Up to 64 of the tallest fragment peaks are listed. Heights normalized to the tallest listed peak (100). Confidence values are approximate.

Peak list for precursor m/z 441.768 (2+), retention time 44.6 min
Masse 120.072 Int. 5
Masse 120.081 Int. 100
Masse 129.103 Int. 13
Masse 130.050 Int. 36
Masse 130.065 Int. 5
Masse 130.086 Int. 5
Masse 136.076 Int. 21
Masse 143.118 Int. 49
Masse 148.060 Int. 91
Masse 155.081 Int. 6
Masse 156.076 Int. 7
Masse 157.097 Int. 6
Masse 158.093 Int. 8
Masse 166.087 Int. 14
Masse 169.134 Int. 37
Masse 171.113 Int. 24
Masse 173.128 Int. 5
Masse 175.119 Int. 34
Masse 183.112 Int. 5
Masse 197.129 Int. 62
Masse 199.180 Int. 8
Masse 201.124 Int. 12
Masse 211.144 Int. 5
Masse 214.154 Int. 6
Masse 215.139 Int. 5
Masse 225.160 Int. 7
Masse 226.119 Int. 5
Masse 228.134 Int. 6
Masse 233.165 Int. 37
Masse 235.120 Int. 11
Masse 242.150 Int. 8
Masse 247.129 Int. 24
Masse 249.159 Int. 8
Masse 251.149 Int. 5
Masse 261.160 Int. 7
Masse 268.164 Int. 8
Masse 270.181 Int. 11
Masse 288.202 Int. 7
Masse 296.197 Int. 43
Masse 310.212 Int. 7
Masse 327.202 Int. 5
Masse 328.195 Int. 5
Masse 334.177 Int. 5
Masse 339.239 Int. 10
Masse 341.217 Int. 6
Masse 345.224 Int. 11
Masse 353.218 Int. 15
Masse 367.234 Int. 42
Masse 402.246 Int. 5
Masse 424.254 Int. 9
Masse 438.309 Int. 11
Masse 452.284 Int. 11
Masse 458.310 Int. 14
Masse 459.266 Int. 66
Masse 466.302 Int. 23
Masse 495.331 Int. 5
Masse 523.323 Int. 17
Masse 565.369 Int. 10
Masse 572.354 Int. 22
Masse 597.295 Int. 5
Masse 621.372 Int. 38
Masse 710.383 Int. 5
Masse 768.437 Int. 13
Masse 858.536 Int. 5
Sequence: VGIPVVAVE (prob. 0.99)
Mods: none; Calculated mass: 881.5222 Da; From protein: Peroxisomal bifunctional enzyme (Ehhadh, Q9DBM2); Species: Mus musculus; Specificity: one end was not made by the enzyme; Residues whose order the peaks leave open: V1-G2
Fragment annotation: 148.06 y1, 296.20 internal PVV, 367.23 b4, 130.05 y1-H2O, 247.13 y2, 466.30 b5, 129.10 a2, 438.31 a5, 270.18 b3, 339.24 a4, 565.37 b6, 268.16 internal GIP, 310.21 internal IPV, 157.10 b2

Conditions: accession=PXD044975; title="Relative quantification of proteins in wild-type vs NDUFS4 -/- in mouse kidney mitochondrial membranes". Taxonomy: Mus musculus. Kidney mitochondrial membranes (20 µg) digested with trypsin in 0.5% deoxycholate for 48 h; deoxycholate removed by ethyl acetate extraction; nano C18 reverse-phase LC, 84 min gradient; Q Exactive Plus, HCD top-10 DDA, label-free. Recorded for this sample: material: kidney mitochondrial membranes; genotype: Ndufs4 knockout (-/-); health: Leigh syndrome model; time: age 4-5 weeks. Enzyme used for proteolysis: trypsin. Fragmentation type: HCD.